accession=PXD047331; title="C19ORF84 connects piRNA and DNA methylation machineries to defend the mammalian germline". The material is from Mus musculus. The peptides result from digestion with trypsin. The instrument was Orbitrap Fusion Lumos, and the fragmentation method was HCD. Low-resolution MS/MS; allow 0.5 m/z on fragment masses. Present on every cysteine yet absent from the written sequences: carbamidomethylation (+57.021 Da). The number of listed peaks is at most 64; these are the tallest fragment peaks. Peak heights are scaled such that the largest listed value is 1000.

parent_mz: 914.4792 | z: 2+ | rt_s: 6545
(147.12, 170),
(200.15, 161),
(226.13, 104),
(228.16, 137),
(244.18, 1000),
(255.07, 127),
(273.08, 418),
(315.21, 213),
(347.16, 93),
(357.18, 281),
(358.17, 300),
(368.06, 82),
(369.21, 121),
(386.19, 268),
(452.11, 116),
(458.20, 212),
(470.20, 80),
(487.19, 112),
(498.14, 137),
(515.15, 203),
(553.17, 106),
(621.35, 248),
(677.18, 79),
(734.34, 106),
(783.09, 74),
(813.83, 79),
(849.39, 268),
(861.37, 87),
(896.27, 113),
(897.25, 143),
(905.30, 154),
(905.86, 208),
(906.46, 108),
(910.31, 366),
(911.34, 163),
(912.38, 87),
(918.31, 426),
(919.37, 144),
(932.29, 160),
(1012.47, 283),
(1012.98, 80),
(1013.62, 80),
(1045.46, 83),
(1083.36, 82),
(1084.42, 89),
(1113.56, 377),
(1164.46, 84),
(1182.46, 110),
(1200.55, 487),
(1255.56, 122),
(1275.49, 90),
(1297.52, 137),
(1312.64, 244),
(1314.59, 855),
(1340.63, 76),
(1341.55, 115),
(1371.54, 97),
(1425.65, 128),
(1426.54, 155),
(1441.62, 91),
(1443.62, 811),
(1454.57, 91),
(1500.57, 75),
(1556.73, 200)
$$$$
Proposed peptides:
* LITCSLDLNSEAPVPAK [70%]
* WQAELHM[+15.9949]KRLWGEK [5%]
* another sequence or form [25%]
Measured neutral mass: 1826.944 Da
Matched peaks, taking the likeliest candidate: y1 147.12, y2-H2O 200.15, y3 315.21, b4-H2O 470.20, precursor-H2O(2+) 905.30, b9-H2O 1012.47, y13 1340.63, y14 1500.57